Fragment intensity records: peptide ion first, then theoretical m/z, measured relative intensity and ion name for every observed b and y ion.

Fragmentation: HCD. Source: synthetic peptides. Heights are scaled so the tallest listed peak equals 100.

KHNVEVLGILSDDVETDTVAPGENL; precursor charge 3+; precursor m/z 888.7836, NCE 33
132.102 6 y(1)
246.145 20 y(2)
266.161 5 b(2)
375.187 2 y(3)
380.204 2 b(3)
432.209 2 y(4)
439.248 6 b(8)^2
479.272 6 b(4)
495.790 10 b(9)^2
529.262 100 y(5)
552.332 4 b(10)^2
595.848 2 b(11)^2
600.299 23 y(6)
608.315 7 b(5)
707.383 13 b(6)
710.875 13 b(13)^2
760.409 6 b(14)^2
820.468 13 b(7)
824.931 8 b(15)^2
877.489 17 b(8)
932.968 5 b(17)^2
983.492 5 b(18)^2
990.573 21 b(9)
1033.026 2 b(19)^2
1068.545 3 b(20)^2
1103.657 8 b(10)
1190.689 2 b(11)
1305.716 2 b(12)
1420.743 1 b(13)

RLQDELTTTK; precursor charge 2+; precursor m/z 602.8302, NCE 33
147.113 73 y(1)
248.160 84 y(2)
270.192 4 b(2)
321.664 7 b(5)^2
349.208 38 y(3)
378.206 5 b(6)^2
398.251 11 b(3)
428.730 13 b(7)^2
450.256 19 y(4)
513.278 69 b(4)
563.340 8 y(5)
642.321 100 b(5)
692.383 15 y(6)
755.405 61 b(6)
807.409 3 y(7)
856.452 47 b(7)
935.468 2 y(8)
957.500 39 b(8)
1048.552 2 y(9)
1058.548 22 b(9)

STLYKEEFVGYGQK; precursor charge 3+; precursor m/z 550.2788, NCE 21
147.113 2 y(1)
189.087 24 b(2)
276.642 3 y(5)^2
302.171 2 b(3)
326.177 10 y(6)^2
332.193 6 y(3)
399.711 3 y(7)^2
426.211 3 b(7)^2
465.234 2 b(4)
495.256 8 y(4)
499.745 8 b(8)^2
549.279 7 b(9)^2
552.278 77 y(5)
592.801 9 y(10)^2
651.346 18 y(6)
674.333 43 y(11)^2
722.372 5 b(6)
730.875 100 y(12)^2
781.398 4 y(13)^2
798.414 5 y(7)
851.415 12 b(7)
927.457 2 y(8)
998.483 32 b(8)
1056.500 3 y(9)
1097.551 2 b(9)

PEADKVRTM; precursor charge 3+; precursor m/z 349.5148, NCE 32
150.058 16 y(1)
227.103 34 b(2)
251.106 10 y(2)
298.140 16 b(3)
317.689 7 y(5)^2
407.207 67 y(3)
410.721 4 y(7)^2
413.167 18 b(4)
475.242 4 y(8)^2
506.276 100 y(4)
634.370 30 y(5)
749.397 21 y(6)
820.435 4 y(7)

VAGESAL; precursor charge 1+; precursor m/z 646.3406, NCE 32
132.102 18 y(1)
171.113 99 b(2)
203.139 29 y(2)
228.134 100 b(3)
290.171 45 y(3)
357.177 72 b(4)
419.214 8 y(4)
444.209 32 b(5)
476.235 12 y(5)
515.246 33 b(6)
547.272 11 y(6)

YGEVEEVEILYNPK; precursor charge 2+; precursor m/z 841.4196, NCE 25
147.113 2 y(1)
221.092 25 b(2)
244.166 32 y(2)
350.135 81 b(3)
358.208 36 y(3)
449.203 30 b(4)
521.272 32 y(4)
578.246 16 b(5)
617.322 1 y(10)^2
634.356 39 y(5)
666.856 1 y(11)^2
707.288 20 b(6)
747.440 27 y(6)
806.357 15 b(7)
876.483 68 y(7)
935.399 12 b(8)
975.551 54 y(8)
1048.483 13 b(9)
1104.594 59 y(9)
1161.567 10 b(10)
1233.636 100 y(10)
1324.631 5 b(11)
1332.705 34 y(11)
1438.674 3 b(12)
1461.747 3 y(12)
1518.769 7 y(13)

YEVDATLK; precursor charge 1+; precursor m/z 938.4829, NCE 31
147.113 17 y(1)
260.197 30 y(2)
293.113 100 b(2)
361.245 90 y(3)
392.182 25 b(3)
432.282 82 y(4)
507.209 38 b(4)
547.309 56 y(5)
578.246 20 b(5)
646.377 48 y(6)
679.293 32 b(6)
792.377 14 b(7)

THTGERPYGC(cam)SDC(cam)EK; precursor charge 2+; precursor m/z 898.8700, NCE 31
147.113 13 y(1)
239.114 100 b(2)
276.155 12 y(2)
340.162 18 b(3)
436.186 47 y(3)
551.213 10 y(4)
681.281 9 b(12)^2
682.327 23 b(6)
761.296 10 b(13)^2
779.817 27 y(13)^2
825.817 27 b(14)^2
848.346 21 y(14)^2
855.297 9 y(7)
1115.413 17 y(9)
1361.554 38 b(12)
1457.578 16 y(12)
1558.626 34 y(13)

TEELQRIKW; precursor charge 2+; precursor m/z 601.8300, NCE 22
205.097 39 y(1)
231.098 58 b(2)
333.192 41 y(2)
360.140 41 b(3)
379.196 6 b(6)^2
422.264 3 y(6)^2
435.738 5 b(7)^2
446.276 7 y(3)
473.224 12 b(4)
486.785 50 y(7)^2
499.785 100 b(8)^2
551.306 17 y(8)^2
601.283 58 b(5)
730.436 28 y(5)
757.384 19 b(6)
843.520 26 y(6)
870.468 79 b(7)
972.562 46 y(7)
998.563 38 b(8)

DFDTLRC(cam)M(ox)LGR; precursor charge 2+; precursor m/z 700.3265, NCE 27
232.140 4 y(2)
263.103 5 b(2)
345.224 3 y(3)
378.130 4 b(3)
461.241 2 y(7)^2
479.177 4 b(4)
492.260 2 y(4)
511.765 61 y(8)^2
569.279 5 y(9)^2
592.261 1 b(5)
642.813 100 y(10)^2
652.291 6 y(5)
748.362 4 b(6)
908.393 1 b(7)
1055.428 2 b(8)
1168.513 2 b(9)
1225.534 3 b(10)

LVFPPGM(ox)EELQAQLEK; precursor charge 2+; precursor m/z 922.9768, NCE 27
147.113 1 y(1)
213.160 10 b(2)
276.155 2 y(2)
360.228 3 b(3)
389.239 2 y(3)
517.298 1 y(4)
588.335 2 y(5)
694.840 5 y(12)^2
743.366 100 y(13)^2
816.901 17 y(14)^2
1388.673 8 y(12)
1485.725 6 y(13)

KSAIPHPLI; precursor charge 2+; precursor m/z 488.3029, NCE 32
132.102 12 y(1)
245.186 10 y(2)
317.687 12 b(6)^2
342.239 38 y(3)
366.214 7 b(7)^2
400.255 9 b(4)
422.756 7 b(8)^2
479.298 7 y(4)
497.308 4 b(5)
576.350 26 y(5)
634.367 100 b(6)
760.472 6 y(7)
847.504 21 y(8)

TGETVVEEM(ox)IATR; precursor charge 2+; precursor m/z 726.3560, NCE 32
159.076 39 b(2)
175.119 19 y(1)
276.167 15 y(2)
288.119 42 b(3)
347.204 17 y(3)
389.167 24 b(4)
460.288 7 y(4)
482.742 2 y(8)^2
488.235 14 b(5)
587.304 5 b(6)
607.323 11 y(5)
716.346 3 b(7)
736.366 26 y(6)
865.408 67 y(7)
964.477 100 y(8)
992.424 1 b(9)
1063.545 23 y(9)
1164.593 16 y(10)

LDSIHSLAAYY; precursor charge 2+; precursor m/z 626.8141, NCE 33
182.081 100 y(1)
229.118 8 b(2)
316.150 3 b(3)
345.145 47 y(2)
419.227 4 b(8)^2
566.293 21 b(5)
653.325 33 b(6)
766.409 23 b(7)
837.446 69 b(8)
908.484 89 b(9)
1071.547 10 b(10)